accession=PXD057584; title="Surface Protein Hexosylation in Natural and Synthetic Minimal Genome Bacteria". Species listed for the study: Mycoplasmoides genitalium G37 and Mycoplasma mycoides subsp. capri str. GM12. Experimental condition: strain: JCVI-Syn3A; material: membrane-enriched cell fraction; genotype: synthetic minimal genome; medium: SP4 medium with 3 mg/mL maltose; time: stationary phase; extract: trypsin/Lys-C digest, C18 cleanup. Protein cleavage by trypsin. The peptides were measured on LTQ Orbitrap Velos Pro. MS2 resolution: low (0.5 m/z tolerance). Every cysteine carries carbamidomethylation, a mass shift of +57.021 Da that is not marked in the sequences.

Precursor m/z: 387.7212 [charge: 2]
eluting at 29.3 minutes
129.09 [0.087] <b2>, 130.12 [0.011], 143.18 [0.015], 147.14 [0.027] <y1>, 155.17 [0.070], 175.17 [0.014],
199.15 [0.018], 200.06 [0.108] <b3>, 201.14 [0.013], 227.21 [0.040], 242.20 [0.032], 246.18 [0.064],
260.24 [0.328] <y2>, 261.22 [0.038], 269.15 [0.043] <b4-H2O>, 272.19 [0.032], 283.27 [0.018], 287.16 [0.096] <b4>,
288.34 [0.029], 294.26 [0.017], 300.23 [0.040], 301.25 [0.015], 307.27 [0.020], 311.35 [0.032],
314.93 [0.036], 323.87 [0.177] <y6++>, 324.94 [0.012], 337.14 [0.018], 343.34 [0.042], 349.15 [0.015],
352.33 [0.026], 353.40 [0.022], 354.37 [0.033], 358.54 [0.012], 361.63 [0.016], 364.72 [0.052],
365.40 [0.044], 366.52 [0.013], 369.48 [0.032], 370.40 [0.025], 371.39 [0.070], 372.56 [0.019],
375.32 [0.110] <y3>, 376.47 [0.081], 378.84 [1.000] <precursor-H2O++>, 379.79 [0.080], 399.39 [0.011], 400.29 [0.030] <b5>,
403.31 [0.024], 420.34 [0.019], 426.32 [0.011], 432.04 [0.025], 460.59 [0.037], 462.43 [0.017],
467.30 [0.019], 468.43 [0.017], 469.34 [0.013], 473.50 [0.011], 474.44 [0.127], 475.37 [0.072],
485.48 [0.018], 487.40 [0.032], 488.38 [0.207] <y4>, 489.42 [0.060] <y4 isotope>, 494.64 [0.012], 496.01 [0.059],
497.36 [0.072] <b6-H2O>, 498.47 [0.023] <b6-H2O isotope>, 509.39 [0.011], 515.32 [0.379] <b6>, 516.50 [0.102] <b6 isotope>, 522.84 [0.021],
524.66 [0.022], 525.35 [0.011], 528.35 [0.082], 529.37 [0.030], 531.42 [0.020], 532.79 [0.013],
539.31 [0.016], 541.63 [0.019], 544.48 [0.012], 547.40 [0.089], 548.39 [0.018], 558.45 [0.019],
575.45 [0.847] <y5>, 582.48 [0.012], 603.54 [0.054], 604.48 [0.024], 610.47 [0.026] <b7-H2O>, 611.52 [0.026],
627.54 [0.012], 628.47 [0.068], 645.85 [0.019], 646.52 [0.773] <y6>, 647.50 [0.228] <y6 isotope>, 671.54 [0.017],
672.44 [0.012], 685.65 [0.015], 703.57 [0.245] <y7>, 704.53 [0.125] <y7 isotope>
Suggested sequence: AGASIDLK
Confidence in the match: 0.99
Other possibilities: nothing close
Precursor error: -0.6 ppm
Explained intensity: 69%
Bonds covered: 7 of 7
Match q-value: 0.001
Termini: one end was not made by the enzyme
Order not fixed by the main ion series: none